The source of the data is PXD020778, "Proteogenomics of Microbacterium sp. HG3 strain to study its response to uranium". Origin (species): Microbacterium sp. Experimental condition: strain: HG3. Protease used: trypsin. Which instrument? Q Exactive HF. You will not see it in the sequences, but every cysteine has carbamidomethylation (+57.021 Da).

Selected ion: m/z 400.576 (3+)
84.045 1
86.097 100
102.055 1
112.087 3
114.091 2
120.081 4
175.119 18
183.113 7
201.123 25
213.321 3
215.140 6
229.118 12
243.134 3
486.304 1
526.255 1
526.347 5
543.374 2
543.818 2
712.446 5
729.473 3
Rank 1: IDLESVLVRR (prob. 99%)
PTMs: none; Matched intensity: 92%; Cleavages seen: 5 of 9; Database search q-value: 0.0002; Order not shown by the fragments: L3-E4, S5-V6, L7-R9
Fragment ions: imm E-H2O = 84.045; imm L/I = 86.097; imm E = 102.055; imm R-NH3 = 112.087; y1 = 175.119; a2 = 201.123; int LE-CO = 215.140; b2 = 229.118; int LE = 243.134; y8 2+ = 486.304; y4-NH3 = 526.347; y4 = 543.374; y9 2+ = 543.818; y6-NH3 = 712.446; y6 = 729.473